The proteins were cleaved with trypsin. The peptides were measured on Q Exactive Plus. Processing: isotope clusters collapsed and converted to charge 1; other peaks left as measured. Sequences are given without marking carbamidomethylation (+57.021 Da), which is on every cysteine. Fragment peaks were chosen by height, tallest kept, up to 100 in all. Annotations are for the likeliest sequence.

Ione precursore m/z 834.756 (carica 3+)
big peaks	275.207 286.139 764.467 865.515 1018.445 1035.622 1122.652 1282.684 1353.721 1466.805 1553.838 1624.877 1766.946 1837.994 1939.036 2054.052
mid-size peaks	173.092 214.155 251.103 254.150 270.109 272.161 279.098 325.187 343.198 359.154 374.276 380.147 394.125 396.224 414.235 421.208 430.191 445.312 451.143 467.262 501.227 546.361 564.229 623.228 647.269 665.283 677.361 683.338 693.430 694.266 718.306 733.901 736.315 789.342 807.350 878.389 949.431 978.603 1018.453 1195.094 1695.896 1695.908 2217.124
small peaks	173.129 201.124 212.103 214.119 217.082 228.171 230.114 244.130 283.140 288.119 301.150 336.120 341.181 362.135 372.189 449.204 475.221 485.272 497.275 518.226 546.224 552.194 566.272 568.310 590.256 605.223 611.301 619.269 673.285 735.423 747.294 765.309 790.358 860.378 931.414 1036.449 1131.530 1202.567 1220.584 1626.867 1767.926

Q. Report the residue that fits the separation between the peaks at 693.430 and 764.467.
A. The spacing of 71.037 matches alanine (A), whose residue mass is 71.037.

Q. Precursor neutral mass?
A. The m/z less the proton mass (1.00728), all multiplied by 3, is 2501.246 Da.

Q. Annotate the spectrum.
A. 173.092 TA internal; 173.129 SL-CO internal; 201.124 SL internal; 212.103 AAS-H2O internal; 214.119 AAA internal; 217.082 DT internal; 228.171 VK internal; 230.114 AAS internal; 244.130 TAA internal; 251.103 DY-CO internal; 254.150 ASL-H2O internal; 270.109 DTA-H2O internal; 272.161 ASL internal; 275.207 y2; 279.098 DY internal; 286.139 b3; 288.119 DTA internal; 301.150 AAAS internal; 336.120 GDY internal; 343.198 AASL internal; 359.154 DTAA internal; 362.135 YDT-H2O internal; 374.276 y3; 380.147 YDT internal; 394.125 DYD internal; 421.208 a4; 445.312 y4; 449.204 b4; 451.143 GDYD internal; 546.224 b5-H2O; 546.361 y5; 564.229 b5; 647.269 b6-H2O; 665.283 b6; 677.361 y13²⁺; 693.430 y6; 718.306 b7-H2O; 733.901 y14²⁺; 736.315 b7; 764.467 y7; 789.342 b8-H2O; 807.350 b8; 860.378 b9-H2O; 865.515 y8; 878.389 b9; 931.414 b10-H2O; 949.431 b10; 978.603 y9; 1018.445 b11-H2O; 1035.622 y10; 1036.449 b11; 1122.652 y11; 1131.530 b12-H2O; 1195.094 y24²⁺; 1202.567 b13-H2O; 1220.584 b13; 1282.684 y12; 1353.721 y13; 1466.805 y14; 1553.838 y15; 1624.877 y16; 1695.908 y17; 1766.946 y18; 1837.994 y19; 1939.036 y20; 2054.052 y21; 2217.124 y22

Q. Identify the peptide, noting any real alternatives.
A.
  LGDYDTAAAASLACSGLTAFTAVKK (confidence 99%)